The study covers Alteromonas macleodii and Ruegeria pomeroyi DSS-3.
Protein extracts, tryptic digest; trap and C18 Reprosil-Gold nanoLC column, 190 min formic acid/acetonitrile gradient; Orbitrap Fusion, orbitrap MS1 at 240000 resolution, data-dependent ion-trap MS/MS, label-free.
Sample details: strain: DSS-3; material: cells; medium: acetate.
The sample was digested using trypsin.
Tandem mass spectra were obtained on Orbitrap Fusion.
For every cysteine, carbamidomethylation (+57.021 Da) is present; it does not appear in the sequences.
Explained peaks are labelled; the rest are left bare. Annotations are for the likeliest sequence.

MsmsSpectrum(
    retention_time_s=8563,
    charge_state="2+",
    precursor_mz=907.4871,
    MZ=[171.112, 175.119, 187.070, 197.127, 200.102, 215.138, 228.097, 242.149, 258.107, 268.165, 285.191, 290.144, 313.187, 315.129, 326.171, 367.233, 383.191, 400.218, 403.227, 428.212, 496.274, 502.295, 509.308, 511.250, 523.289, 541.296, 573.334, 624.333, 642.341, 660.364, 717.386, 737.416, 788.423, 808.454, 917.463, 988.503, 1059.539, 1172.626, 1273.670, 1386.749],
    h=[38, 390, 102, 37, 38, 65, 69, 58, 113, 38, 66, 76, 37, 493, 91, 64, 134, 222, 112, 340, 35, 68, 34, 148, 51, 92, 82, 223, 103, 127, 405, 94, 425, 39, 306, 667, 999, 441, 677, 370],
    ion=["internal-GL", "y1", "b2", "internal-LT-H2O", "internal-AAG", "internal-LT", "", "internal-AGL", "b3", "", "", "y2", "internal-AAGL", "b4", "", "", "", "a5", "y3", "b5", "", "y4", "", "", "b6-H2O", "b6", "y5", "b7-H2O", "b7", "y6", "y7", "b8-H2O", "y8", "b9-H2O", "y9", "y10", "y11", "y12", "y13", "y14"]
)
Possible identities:
  DAAGLLTLAAEAGSAVIDR: 99%
PTMs: none | Molecular formula: C77H132N22O28 | Mass error: +0.8 ppm | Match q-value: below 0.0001 | Protein's organism: Ruegeria pomeroyi | Observed mass: 1812.960 Da